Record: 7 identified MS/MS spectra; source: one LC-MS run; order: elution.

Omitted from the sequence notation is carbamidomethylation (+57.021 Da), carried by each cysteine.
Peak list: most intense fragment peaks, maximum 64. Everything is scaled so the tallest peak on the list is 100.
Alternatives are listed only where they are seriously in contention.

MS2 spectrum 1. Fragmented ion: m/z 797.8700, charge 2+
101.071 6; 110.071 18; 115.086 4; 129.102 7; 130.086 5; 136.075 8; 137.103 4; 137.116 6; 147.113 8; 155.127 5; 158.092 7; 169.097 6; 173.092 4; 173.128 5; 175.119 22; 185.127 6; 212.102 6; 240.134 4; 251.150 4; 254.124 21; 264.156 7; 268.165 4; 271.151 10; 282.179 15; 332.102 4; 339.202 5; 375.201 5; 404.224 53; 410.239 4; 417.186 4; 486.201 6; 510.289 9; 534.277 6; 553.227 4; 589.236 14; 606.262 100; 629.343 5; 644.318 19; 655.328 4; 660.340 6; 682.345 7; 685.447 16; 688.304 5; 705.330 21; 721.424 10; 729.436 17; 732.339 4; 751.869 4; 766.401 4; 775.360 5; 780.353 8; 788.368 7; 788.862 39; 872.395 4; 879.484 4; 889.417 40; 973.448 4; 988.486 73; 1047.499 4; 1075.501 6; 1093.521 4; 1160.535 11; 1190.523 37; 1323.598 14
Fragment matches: 101.071 imm Q; 136.075 imm Y; 158.092 y1-NH3; 175.119 y1; 254.124 b2-NH3; 271.151 b2; 404.224 y3; 417.186 b3-NH3; 486.201 int(PCLD); 589.236 b5-NH3; 606.262 b5; 688.304 b6-NH3; 705.330 b6; 788.368 p-H2O²⁺; 788.862 p-NH3²⁺; 872.395 y7-NH3; 889.417 y7; 988.486 y8; 1047.499 a9; 1075.501 b9; 1160.535 y10; 1190.523 b10; 1323.598 y11
Candidates:
  NRYGDVPCLDQTR picked at isotope +1 | 90%
Modifications: only the fixed ones
Theoretical neutral mass: 1592.7365 Da
Matched intensity: 65%

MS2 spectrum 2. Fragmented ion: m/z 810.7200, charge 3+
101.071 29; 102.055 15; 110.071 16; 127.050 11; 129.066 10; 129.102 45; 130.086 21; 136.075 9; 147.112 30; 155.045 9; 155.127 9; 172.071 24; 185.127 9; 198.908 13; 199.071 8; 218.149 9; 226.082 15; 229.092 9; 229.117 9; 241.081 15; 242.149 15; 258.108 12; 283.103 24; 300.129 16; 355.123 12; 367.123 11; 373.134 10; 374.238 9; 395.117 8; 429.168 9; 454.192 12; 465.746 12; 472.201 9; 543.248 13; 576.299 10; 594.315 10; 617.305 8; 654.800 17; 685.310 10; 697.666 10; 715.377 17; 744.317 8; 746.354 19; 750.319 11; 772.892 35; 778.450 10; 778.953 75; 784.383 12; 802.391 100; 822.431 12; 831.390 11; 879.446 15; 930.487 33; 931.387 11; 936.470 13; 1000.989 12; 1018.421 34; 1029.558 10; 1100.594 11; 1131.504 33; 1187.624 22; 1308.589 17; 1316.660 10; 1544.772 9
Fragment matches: 101.071 imm Q; 102.055 imm E; 129.102 y1-H2O; 130.086 y1-NH3; 147.112 y1; 155.045 b2-NH3; 172.071 b2; 229.092 int(NN); 229.117 int(DL); 258.108 int(QE); 283.103 b3-NH3; 300.129 b3; 355.123 int(EEN-H2O); 373.134 int(EEN); 374.238 y3; 429.168 b4; 465.746 y8²⁺; 576.299 y5; 594.315 y11²⁺; 715.377 y13²⁺; 772.892 y14²⁺; 784.383 y7-H2O; 802.391 y7; 822.431 y15²⁺; 879.446 y16²⁺; 930.487 y8; 936.470 y17²⁺; 1000.989 y18²⁺; 1029.558 y9; 1100.594 y10; 1187.624 y11; 1316.660 y12; 1544.772 y14
Candidates:
  GNQEENNVDLESAVKPESDQVK picked at isotope +1 | 90%
Modifications: none
Theoretical neutral mass: 2428.1354 Da
Matched intensity: 57%

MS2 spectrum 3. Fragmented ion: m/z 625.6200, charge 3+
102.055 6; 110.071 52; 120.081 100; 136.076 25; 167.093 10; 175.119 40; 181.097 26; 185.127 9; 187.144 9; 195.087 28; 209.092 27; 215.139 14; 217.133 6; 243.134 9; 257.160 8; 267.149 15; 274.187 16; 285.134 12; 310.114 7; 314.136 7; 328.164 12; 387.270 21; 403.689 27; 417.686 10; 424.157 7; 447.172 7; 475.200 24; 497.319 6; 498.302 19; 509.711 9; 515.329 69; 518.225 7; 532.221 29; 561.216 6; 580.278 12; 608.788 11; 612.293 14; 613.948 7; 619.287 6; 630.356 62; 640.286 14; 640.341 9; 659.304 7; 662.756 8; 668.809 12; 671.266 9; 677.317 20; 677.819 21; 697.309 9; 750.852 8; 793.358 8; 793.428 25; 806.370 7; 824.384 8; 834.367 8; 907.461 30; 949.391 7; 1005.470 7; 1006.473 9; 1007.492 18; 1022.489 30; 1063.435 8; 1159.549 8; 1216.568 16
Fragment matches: 102.055 a1; 110.071 imm H; 120.081 imm F; 136.076 imm Y; 167.093 int(HG-CO); 175.119 y1; 195.087 int(HG); 209.092 b2-H2O; 257.160 y2-NH3; 274.187 y2; 285.134 int(FH); 310.114 int(GHD); 387.270 y3; 417.686 b7-H2O²⁺; 424.157 int(GHDN); 447.172 int(HGHD); 475.200 b8-H2O²⁺; 497.319 y4-H2O; 498.302 y4-NH3; 515.329 y4; 532.221 b9-H2O²⁺; 580.278 y9²⁺; 608.788 y10²⁺; 619.287 p-H2O³⁺; 630.356 y5; 640.286 b5-H2O; 668.809 y11-NH3²⁺; 671.266 b11-H2O²⁺; 677.317 y11²⁺; 677.819 y11²⁺ 13C; 697.309 b6-H2O; 750.852 y12²⁺; 824.384 y13²⁺; 834.367 b7-H2O; 907.461 y7; 949.391 b8-H2O; 1005.470 y8-NH3; 1006.473 y8-NH3 13C; 1022.489 y8; 1063.435 b9-H2O; 1159.549 y9; 1216.568 y10
Candidates:
  EPFFHGHDNYDQLVR picked at isotope +1 | 90%
Modifications: none
Theoretical neutral mass: 1872.8543 Da
Matched intensity: 76%

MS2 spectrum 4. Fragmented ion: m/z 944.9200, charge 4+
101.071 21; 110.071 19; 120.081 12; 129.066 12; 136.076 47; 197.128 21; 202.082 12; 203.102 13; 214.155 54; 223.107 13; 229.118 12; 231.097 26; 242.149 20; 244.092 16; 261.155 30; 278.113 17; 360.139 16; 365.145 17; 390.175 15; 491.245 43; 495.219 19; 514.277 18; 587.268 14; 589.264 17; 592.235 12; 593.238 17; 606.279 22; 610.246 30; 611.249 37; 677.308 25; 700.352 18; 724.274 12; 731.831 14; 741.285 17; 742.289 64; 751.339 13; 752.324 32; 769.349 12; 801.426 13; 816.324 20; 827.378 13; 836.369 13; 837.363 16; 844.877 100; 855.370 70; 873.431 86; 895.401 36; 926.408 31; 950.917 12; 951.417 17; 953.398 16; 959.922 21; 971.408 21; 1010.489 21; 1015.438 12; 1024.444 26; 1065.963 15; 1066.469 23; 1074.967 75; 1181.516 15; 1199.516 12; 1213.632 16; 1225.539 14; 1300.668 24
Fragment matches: 101.071 a1; 110.071 imm H; 136.076 imm Y; 197.128 int(PV); 202.082 int(SN); 203.102 int(TE-CO); 214.155 a2; 229.118 int(DL); 231.097 int(TE); 242.149 b2; 244.092 int(DQ); 261.155 y2; 278.113 int(YN); 360.139 int(TEE); 365.145 int(SYN); 491.245 y4; 589.264 b5-NH3; 677.308 y6; 731.831 y13²⁺; 751.339 b6-H2O; 752.324 b6-NH3; 769.349 b6; 836.369 y15-NH3²⁺; 844.877 y15²⁺; 873.431 y8; 895.401 y16²⁺; 950.917 y17-H2O²⁺; 951.417 y17-NH3²⁺; 953.398 b8-H2O; 959.922 y17²⁺; 971.408 b8; 1010.489 y9; 1015.438 y18-H2O²⁺; 1024.444 y18²⁺; 1065.963 y19-H2O²⁺; 1066.469 y19-H2O²⁺ 13C; 1074.967 y19²⁺; 1181.516 y21²⁺; 1199.516 b10
Candidates:
  QISYNYSDLDQSNVTEETPEGEEHHPVADTENK picked at isotope +1 | 85%
Modifications: none
Theoretical neutral mass: 3774.6405 Da
Matched intensity: 65%

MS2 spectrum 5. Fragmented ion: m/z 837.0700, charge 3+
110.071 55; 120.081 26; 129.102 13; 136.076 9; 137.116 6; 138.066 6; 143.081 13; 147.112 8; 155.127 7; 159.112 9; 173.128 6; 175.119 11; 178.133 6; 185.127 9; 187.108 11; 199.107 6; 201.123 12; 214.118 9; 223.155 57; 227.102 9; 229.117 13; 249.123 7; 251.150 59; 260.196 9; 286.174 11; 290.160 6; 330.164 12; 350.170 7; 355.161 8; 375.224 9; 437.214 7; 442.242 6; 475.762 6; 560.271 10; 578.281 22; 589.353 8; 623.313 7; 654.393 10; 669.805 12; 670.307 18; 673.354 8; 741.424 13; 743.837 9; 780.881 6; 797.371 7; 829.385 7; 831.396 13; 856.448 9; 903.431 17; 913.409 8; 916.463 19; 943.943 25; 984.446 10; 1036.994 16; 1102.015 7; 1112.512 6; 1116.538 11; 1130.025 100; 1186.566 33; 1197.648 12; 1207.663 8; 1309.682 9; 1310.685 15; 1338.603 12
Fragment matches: 110.071 imm H; 120.081 imm F; 159.112 int(SV-CO); 175.119 y1; 187.108 int(SV); 199.107 int(PE-CO); 223.155 a2; 227.102 int(PE); 251.150 b2; 290.160 b3-H2O; 437.214 b4; 623.313 b6; 780.881 y13²⁺; 797.371 b14²⁺; 829.385 y14-NH3²⁺; 831.396 p-NH3³⁺; 916.463 y8; 943.943 y16²⁺; 1036.994 y18²⁺; 1130.025 y20²⁺; 1186.566 y21²⁺
Candidates:
  HLGESVPDNPERFDSQPCVLGR | 90%
Modifications: only the fixed ones
Theoretical neutral mass: 2508.1816 Da
Precursor error: +2.6 ppm
Matched intensity: 53%

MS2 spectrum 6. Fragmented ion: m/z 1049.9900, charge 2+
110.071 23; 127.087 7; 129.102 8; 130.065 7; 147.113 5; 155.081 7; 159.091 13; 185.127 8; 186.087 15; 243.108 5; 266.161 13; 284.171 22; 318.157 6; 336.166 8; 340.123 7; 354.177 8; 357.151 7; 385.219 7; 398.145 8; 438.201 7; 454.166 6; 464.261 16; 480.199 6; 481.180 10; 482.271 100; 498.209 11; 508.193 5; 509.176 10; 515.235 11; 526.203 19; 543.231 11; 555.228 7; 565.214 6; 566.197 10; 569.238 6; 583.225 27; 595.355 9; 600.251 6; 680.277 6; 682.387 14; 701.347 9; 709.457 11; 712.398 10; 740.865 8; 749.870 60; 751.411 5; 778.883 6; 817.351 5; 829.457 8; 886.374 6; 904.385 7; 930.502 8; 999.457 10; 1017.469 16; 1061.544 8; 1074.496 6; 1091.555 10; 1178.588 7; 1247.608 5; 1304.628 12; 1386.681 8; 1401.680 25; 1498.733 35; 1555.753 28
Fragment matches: 110.071 imm H; 127.087 int(GP-CO); 129.102 y1-H2O; 147.113 y1; 155.081 int(GP); 159.091 imm W; 186.087 b2; 243.108 b3; 266.161 y2-H2O; 284.171 y2; 318.157 int(PTH-H2O); 336.166 int(PTH); 340.123 b4-NH3; 357.151 b4; 385.219 y3; 464.261 y4-H2O; 482.271 y4; 515.235 a5; 526.203 b5-NH3; 543.231 b5; 569.238 int(PPGGEM); 583.225 b6-NH3; 595.355 y5; 600.251 b6; 680.277 b7-NH3; 682.387 y6; 701.347 y13²⁺; 740.865 y14-H2O²⁺; 749.870 y14²⁺; 829.457 y7; 930.502 y8; 1061.544 y9; 1247.608 y11; 1304.628 y12; 1401.680 y13; 1498.733 y14; 1555.753 y15
Candidates:
  GQGNWGPPGGEMTFSIPTHK picked at isotope +1 | 90%
Modifications: none
Theoretical neutral mass: 2096.9738 Da
Matched intensity: 73%

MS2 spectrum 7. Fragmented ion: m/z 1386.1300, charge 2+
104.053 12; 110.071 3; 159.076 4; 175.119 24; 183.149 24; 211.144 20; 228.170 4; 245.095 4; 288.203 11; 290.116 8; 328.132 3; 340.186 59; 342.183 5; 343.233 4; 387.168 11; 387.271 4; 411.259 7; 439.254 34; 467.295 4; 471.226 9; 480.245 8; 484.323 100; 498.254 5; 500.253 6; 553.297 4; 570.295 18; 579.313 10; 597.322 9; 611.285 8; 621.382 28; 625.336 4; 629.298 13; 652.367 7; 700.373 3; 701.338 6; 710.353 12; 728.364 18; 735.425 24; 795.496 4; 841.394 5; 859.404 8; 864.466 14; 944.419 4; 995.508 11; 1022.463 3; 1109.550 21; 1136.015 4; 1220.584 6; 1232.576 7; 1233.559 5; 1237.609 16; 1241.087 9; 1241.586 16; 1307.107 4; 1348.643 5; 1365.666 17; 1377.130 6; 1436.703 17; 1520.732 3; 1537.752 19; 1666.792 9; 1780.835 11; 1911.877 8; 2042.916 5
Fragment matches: 104.053 imm M; 110.071 imm H; 159.076 b2; 175.119 y1; 183.149 int(PI-CO); 211.144 int(PI); 288.203 y2; 290.116 b3; 340.186 int(PIE); 342.183 int(MPI); 387.168 b4; 387.271 y3; 439.254 int(PIEV); 467.295 y4-NH3; 471.226 int(MPIE); 484.323 y4; 500.253 b5; 570.295 int(PIEVM); 611.285 b6-H2O; 621.382 y5; 629.298 b6; 700.373 a7; 701.338 int(PIEVMM); 710.353 b7-H2O; 728.364 b7; 735.425 y6; 841.394 b8-H2O; 859.404 b8; 864.466 y7; 995.508 y8; 1109.550 y9; 1136.015 y19²⁺; 1220.584 y10-NH3; 1232.576 y21-NH3²⁺; 1237.609 y10; 1241.087 y21²⁺; 1241.586 y21²⁺ 13C; 1348.643 y11-NH3; 1365.666 y11; 1377.130 p-NH3²⁺; 1436.703 y12; 1520.732 y13-NH3; 1537.752 y13; 1666.792 y14; 1780.835 y15; 1911.877 y16; 2042.916 y17
Candidates:
  SAMPIEVMMNETAQQNMENHPVIR picked at isotope +1 | 90%
Modifications: none
Theoretical neutral mass: 2769.2707 Da
Matched intensity: 89%

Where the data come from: In terms of species, the sample is from Homo sapiens. Sample conditions: strain: HEK293; material: cells; extract: total proteome; method: SILAC labelling; fraction: 06. enzyme=trypsin. Frag. method: HCD.